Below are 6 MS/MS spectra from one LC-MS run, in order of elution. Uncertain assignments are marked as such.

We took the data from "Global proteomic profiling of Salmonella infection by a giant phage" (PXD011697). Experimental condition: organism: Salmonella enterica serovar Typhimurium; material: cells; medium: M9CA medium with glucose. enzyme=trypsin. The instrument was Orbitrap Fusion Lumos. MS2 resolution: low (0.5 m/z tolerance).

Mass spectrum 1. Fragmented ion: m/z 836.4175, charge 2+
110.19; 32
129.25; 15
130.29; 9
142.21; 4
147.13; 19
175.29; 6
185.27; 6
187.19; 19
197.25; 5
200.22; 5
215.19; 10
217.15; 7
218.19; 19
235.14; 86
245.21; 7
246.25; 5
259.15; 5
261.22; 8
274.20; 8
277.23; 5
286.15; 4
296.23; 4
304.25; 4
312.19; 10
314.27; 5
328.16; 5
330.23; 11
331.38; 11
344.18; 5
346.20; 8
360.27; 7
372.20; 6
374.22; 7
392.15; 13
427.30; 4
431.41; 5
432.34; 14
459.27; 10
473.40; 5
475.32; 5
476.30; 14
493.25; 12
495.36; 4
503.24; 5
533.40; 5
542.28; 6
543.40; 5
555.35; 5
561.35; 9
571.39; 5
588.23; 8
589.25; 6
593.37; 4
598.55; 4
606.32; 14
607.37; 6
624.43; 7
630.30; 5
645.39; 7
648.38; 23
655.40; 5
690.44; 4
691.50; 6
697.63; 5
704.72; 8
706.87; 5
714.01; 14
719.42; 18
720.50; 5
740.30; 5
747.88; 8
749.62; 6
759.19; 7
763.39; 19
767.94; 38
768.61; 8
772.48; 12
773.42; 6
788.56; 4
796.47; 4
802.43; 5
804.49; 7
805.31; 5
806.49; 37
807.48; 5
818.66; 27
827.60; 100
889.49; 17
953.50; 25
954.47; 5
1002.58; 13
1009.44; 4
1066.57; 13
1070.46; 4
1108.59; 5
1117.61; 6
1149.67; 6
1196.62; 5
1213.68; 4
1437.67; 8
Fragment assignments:
147.13  y1
360.27  y3
473.40  y4
624.43  y5
796.47  y7
1009.44  y9
1108.59  y10
1437.67  y13
719.42  y13++
767.94  y14++
235.14  b2
714.01  b13++
763.39  b14++
606.32  y5-H2O
217.15  b2-H2O
304.25  b3-H2O
645.39  b6-H2O
827.60  precursor-H2O++
Top hit: HPSEIVNVGDEINVK, carrying a sodium ion in place of a proton (+21.982 Da) at an undetermined site (90%)

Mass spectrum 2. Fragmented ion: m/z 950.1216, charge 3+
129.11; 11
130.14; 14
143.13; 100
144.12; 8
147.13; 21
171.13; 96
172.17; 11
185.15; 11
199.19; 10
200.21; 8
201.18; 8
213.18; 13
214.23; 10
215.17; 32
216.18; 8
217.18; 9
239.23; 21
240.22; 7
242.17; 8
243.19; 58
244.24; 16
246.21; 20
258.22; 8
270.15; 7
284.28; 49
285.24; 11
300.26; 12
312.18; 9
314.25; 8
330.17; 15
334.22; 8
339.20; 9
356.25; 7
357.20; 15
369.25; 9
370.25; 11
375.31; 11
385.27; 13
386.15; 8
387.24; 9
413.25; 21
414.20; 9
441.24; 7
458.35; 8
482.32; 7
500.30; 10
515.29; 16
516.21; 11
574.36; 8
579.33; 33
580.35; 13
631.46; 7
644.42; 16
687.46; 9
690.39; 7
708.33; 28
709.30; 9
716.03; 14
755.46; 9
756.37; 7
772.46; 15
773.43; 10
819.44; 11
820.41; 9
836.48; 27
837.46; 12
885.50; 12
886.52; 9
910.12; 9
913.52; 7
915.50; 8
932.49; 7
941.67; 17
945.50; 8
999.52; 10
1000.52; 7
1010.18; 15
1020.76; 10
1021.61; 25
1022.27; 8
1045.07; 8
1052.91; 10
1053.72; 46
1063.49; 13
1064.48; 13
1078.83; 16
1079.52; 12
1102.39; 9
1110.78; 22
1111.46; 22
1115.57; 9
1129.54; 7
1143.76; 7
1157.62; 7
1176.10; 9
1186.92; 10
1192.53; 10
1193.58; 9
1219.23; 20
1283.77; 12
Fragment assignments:
147.13  y1
246.21  y2
375.31  y3
579.33  y5
708.33  y6
836.48  y7
1063.49  y9
1192.53  y10
910.12  y15++
1010.18  y17++
1053.72  y18++
1110.78  y19++
171.13  b2
284.28  b3
413.25  b4
500.30  b5
716.03  b13++
772.46  b14++
129.11  y1-H2O
130.14  y1-NH3
357.20  y3-H2O
690.39  y6-H2O
932.49  y8-NH3
482.32  b5-H2O
143.13  a2
385.27  a4
580.35  y5 M+1
709.30  y6 M+1
837.46  y7 M+1
1193.58  y10 M+1
Top hit: AVIESENSAERDQ(deam)LLENLQEGM(ox)EVK (55%); or AVIESEN(deam)SAERDQLLENLQEGM(ox)EVK (15%); or AVIESENSAERDQLLENLQ(deam)EGM(ox)EVK (5%); or AVIESENSAERDQLLEN(deam)LQEGM(ox)EVK (5%)

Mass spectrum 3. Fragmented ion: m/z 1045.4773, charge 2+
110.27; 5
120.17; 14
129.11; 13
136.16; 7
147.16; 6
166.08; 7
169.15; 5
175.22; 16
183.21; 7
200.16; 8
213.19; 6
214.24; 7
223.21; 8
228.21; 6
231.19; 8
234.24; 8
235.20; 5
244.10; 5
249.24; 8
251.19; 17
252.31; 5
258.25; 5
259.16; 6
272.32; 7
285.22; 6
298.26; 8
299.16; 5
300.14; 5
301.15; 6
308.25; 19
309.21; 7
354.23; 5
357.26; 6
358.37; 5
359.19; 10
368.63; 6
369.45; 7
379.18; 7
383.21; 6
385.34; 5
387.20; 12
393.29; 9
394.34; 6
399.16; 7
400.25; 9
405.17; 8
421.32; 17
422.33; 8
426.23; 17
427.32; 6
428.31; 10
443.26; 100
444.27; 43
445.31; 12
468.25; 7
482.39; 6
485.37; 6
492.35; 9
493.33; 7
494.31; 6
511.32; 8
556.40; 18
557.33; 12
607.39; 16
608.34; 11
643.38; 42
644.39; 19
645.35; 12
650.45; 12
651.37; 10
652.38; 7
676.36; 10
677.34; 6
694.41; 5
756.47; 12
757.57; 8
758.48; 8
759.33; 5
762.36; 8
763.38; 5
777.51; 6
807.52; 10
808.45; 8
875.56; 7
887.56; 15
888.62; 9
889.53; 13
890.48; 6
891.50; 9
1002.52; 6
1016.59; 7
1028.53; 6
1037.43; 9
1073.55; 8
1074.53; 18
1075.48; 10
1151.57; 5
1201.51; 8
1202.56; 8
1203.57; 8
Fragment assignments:
175.22  y1
443.26  y4
556.40  y5
643.38  y6
756.47  y7
887.56  y8
1016.59  y9
1073.55  y10
251.19  b2
308.25  b3
421.32  b4
492.35  b5
607.39  b6
758.48  b7
889.53  b8
1074.53  b10
1203.57  b11
426.23  y4-NH3
234.24  b2-NH3
223.21  a2
393.29  a4
110.27  immonium H
427.32  y4-NH3 M+1
644.39  y6 M+1
757.57  y7 M+1
888.62  y8 M+1
890.48  b8 M+1
1075.48  b10 M+1
Top hit: IHGLADC(triox)MQGEMISLPGNR (90%)

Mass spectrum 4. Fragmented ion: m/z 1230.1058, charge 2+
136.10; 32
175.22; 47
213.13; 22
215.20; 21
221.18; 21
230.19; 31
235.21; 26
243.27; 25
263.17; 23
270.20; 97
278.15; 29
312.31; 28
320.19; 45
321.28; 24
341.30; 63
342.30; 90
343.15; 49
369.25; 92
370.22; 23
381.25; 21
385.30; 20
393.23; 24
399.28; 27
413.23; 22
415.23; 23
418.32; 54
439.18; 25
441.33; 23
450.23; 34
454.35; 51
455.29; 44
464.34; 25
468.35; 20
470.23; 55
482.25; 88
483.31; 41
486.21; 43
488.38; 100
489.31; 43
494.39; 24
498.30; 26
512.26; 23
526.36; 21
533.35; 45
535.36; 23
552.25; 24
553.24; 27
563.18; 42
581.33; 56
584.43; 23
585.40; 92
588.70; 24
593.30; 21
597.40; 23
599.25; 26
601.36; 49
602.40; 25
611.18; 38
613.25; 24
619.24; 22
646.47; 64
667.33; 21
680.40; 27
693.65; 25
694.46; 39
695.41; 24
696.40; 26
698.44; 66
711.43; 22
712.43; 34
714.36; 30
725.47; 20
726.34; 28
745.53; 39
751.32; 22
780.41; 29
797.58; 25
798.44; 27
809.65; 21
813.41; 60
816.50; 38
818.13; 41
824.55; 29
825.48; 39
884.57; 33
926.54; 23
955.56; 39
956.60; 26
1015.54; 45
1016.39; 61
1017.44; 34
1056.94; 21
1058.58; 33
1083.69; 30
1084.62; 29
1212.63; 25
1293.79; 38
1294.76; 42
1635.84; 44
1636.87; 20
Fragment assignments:
175.22  y1
312.31  y2
413.23  y3
470.23  y4
601.36  y5
714.36  y6
884.57  y8
955.56  y9
1084.62  y10
1294.76  y12
712.43  y13++
1635.84  y15
263.17  b2
320.19  b3
597.40  b5
711.43  b6
824.55  b7
696.40  y6-H2O
235.21  a2
136.10  immonium Y
602.40  y5 M+1
956.60  y9 M+1
1636.87  y15 M+1
Top hit: VYGYNNIPDEPIQ(deam)AGLIMGTHR (90%)

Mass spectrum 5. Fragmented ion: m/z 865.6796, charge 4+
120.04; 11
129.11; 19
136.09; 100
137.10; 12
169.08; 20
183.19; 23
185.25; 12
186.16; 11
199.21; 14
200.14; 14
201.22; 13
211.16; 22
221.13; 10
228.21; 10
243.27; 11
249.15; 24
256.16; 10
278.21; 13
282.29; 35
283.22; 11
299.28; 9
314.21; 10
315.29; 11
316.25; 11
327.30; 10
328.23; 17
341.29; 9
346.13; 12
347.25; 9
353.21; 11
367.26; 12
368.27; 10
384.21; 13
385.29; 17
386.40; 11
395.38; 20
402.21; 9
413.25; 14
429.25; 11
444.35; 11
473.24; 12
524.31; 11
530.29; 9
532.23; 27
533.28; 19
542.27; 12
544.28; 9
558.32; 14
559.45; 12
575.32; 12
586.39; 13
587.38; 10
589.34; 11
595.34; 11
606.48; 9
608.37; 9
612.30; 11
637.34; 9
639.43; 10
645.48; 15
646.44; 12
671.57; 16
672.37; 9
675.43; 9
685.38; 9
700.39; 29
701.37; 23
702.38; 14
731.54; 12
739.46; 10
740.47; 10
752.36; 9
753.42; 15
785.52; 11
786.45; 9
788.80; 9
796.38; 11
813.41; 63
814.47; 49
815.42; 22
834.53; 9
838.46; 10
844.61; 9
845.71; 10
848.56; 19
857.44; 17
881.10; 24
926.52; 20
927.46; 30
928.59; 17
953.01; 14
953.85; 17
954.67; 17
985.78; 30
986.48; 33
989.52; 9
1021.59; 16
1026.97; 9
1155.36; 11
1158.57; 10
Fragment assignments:
346.13  y3
608.37  y5
838.46  y7
985.78  y17++
385.29  b4
532.23  b5
315.29  b6++
700.39  b7
813.41  b8
926.52  b9
612.30  b6-NH3
796.38  b8-NH3
129.11  y1-H2O or b3++
120.04  immonium F
136.09  immonium Y
Top hit: AANKFPAIIYGGSEAPIAIELDHDQVMN(deam)M(ox)QAK (40%); or AANKFPAIIYGGSEAPIAIELDHDQVM(ox)N(deam)MQAK (40%); or AANKFPAIIYGGSEAPIAIELDHDQVMNM(ox)Q(deam)AK (10%)

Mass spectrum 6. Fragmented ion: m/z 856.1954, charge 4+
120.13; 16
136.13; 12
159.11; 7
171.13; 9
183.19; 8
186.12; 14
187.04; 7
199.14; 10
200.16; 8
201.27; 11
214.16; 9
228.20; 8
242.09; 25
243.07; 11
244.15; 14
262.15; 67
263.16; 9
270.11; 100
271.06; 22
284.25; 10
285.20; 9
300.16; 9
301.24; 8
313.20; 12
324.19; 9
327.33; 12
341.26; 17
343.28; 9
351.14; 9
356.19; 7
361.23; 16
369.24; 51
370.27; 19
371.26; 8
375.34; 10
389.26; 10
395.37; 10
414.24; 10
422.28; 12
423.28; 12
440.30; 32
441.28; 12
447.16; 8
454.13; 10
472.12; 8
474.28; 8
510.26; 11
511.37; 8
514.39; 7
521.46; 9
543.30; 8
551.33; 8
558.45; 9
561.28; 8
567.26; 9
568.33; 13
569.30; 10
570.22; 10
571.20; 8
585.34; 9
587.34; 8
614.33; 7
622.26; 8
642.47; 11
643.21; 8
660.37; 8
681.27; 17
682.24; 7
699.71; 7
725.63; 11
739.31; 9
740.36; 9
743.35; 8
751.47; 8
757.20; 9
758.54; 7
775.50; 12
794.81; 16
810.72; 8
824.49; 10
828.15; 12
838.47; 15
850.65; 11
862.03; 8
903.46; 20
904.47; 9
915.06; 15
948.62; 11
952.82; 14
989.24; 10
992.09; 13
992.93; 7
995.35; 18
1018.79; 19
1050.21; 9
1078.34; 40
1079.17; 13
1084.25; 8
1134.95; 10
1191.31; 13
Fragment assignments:
262.15  y2
561.28  y5
660.37  y6
775.50  y7
903.46  y8
948.62  y17++
992.09  y18++
1078.34  y20++
1191.31  y22++
270.11  b2
369.24  b3
440.30  b4
568.33  b5
244.15  y2-H2O
543.30  y5-H2O
551.33  b5-NH3
341.26  a3
120.13  immonium F
441.28  b4 M+1
904.47  y8 M+1
Top hit: (+26)-ENVAQLFNVLLGDSHGLNIETLDKDVALDSR (90%)